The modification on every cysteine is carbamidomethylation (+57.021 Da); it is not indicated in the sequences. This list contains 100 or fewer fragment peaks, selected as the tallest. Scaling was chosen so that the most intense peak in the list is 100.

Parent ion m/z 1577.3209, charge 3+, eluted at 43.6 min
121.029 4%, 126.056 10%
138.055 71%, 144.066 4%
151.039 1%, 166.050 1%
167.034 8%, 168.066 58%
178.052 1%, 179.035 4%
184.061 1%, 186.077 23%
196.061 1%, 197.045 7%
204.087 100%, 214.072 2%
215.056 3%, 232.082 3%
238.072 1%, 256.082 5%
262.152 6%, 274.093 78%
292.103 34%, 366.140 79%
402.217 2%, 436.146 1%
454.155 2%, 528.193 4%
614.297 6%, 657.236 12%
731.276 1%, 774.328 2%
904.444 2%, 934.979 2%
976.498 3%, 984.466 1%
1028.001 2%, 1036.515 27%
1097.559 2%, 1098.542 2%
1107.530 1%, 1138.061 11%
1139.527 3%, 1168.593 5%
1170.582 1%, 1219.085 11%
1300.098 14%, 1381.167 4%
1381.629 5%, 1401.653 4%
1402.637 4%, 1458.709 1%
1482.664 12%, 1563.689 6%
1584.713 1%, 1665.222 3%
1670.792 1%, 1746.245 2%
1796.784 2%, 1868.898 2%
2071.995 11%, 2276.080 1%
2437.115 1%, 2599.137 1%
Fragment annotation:
262.152 y(2) +SR
402.217 b(3) +KLC
614.297 b(5) +PD
774.328 b(6) +C
984.466 b(8) +PL
1097.559 b(9) +L
1168.593 b(10) +A
138.055 oxonium HexNAc fragment
144.066 oxonium HexNAc fragment
168.066 oxonium HexNAc-2H2O
186.077 oxonium HexNAc-H2O
204.087 oxonium HexNAc
274.093 oxonium NeuAc-H2O
292.103 oxonium NeuAc
366.140 oxonium HexHexNAc
528.193 oxonium Hex2HexNAc
657.236 oxonium HexHexNAcNeuAc
934.979 Y0++
1036.515 Y1++
1138.061 Y2++
1219.085 Y3++
1300.098 Y4++
Likeliest peptide: KLCPDCPLLAPLN[Glycan:HexNAc5Hex6NeuAc3]DSR
Conf.: probable
Elemental formula: C188H309N31O104S2; Calculated mass: 4728.9285 Da; Precursor mass error: +2.6 ppm; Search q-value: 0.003; Source protein: Alpha-2-HS-glycoprotein (AHSG, P12763); Species: Bos taurus; Measured neutral mass: 4728.941 Da

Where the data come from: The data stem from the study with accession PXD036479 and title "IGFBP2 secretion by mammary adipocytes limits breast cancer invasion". Derived from Homo sapiens. Experimental condition: material: conditioned medium; extract: GFP-trap immunoprecipitation after DTBP cross-linking. For digestion, trypsin was used. For these measurements the instrument was Q Exactive HF and fragmentation was done by HCD.